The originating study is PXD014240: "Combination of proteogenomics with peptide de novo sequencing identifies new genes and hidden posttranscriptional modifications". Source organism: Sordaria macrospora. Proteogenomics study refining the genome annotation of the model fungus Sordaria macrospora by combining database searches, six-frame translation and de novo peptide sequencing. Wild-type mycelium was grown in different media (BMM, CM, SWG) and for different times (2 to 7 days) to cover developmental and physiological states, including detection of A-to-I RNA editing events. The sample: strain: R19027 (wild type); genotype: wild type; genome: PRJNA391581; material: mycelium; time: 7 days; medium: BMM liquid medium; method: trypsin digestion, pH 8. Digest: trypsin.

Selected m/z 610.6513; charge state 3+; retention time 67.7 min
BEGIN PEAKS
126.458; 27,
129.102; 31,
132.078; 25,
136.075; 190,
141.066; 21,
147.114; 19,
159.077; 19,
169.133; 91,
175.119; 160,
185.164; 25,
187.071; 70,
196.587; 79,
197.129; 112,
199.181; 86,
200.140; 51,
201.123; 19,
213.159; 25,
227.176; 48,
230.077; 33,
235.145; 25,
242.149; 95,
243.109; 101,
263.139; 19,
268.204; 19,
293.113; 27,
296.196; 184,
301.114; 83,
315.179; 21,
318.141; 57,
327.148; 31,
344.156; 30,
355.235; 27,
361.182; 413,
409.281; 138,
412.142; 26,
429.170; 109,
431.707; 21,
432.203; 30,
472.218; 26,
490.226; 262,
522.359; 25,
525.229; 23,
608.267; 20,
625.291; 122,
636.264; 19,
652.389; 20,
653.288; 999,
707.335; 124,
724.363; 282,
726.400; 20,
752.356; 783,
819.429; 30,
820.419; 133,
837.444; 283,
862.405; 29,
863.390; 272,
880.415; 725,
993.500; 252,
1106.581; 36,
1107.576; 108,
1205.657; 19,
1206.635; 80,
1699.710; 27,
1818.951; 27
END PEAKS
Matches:
  ADNQPVVLIQVYEGER (0.99)
PTMs: none | Calculated monoisotopic mass: 1828.9319 Da | Precursor mass error: +0.1 ppm | Intensity explained: 91% | Backbone bonds with an ion: 12 of 15 | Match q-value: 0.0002 | Measured neutral mass: 1828.932 Da | Order not shown by the fragments: A1-D2, P5-V6, G14-E15
Explained peaks:
- 653.29: y5+
- 752.36: y6+
- 880.42: y7+
- 361.18: y3+
- 837.44: b8+
- 724.36: b7+
- 863.39: y7-NH3+
- 490.23: y4+
- 993.50: y8+
- 136.08: immonium Y
- 296.20: internal PVV
- 175.12: y1+
- 409.28: internal PVVL
- 820.42: b8-NH3+
- 707.34: b7-NH3+
- 625.29: b6+
- 197.13: internal PV
- 429.17: b4+
- 243.11: internal NQ
- 242.15: internal IQ
- 169.13: internal PV-CO
- 199.18: internal LI-CO
- 301.11: b3+
- 187.07: b2+
- 318.14: y5-H2O++
- 227.18: internal LI
- 1106.58: y9+
- 230.08: internal DN
- 327.15: y5++
- 344.16: y3-NH3+
- 819.43: b8-H2O+
- 862.41: y7-H2O+
- 293.11: internal YE
- 355.24: internal LIQ
- 412.14: b4-NH3+
- 472.22: y4-H2O+
- 235.15: internal VY-CO
- 185.16: internal VL-CO
- 213.16: internal VL
- 431.71: y7-H2O++
- 608.27: b6-NH3+
- 263.14: internal VY
- 1205.66: y10+
- 636.26: y5-NH3+
- 159.08: a2+